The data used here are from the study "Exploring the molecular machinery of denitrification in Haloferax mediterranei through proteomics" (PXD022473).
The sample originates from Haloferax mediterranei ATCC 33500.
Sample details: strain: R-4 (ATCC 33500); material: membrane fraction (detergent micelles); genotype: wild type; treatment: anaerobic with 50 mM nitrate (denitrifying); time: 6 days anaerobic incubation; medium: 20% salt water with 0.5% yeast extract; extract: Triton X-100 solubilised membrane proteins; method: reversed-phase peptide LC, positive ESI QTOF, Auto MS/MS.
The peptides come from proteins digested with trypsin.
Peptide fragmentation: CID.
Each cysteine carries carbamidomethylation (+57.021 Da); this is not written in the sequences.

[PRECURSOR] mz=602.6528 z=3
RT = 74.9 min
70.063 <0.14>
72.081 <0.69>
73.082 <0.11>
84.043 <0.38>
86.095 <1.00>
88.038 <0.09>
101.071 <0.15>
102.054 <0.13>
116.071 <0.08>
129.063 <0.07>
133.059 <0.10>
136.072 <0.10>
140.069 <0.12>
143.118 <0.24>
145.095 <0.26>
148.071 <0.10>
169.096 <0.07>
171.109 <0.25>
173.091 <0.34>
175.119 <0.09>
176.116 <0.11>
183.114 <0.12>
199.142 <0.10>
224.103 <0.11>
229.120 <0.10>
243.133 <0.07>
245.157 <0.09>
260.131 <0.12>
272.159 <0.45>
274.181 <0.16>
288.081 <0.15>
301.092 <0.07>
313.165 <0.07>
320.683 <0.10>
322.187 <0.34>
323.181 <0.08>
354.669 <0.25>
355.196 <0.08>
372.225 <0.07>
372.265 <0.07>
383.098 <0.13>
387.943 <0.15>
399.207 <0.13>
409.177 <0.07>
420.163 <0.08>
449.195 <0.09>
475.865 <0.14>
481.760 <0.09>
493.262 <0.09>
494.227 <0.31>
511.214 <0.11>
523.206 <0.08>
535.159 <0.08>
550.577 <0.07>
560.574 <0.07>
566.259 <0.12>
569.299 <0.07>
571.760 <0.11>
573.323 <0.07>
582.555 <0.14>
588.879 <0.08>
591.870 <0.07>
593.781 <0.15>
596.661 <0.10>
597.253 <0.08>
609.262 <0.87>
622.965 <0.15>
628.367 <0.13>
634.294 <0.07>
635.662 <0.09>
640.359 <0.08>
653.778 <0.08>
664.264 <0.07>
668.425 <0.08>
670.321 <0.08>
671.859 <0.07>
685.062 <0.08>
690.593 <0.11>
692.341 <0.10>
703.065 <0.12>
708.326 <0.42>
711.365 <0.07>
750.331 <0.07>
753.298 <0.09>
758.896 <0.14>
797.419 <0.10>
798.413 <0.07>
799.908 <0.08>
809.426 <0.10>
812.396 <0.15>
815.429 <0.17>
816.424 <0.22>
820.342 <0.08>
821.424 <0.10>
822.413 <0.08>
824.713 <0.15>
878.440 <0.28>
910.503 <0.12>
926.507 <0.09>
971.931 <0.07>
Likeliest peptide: TAVVGTQTGIGLVDGDFR
Certainty: 0.99
Neutral mass: 1804.937 Da | Residues whose order the peaks leave open: T1-A2, V4-G9, G15-D16
Fragment matches:
  72.08 imm(V)
  84.04 imm(Q-NH3)
  86.10 imm(L/I)
  88.04 imm(D)
  101.07 imm(Q)
  145.10 a2
  173.09 b2
  175.12 y1
  199.14 int. VV
  272.16 b3
  288.08 int. DGD
  322.19 y2
  354.67 y6^2+
  494.23 y4
  609.26 y5
  708.33 y6
  758.90 y15-H2O^2+
  797.42 b9-H2O
  798.41 b9-NH3
  815.43 b9
  821.42 y7
  878.44 y8
  910.50 b10-H2O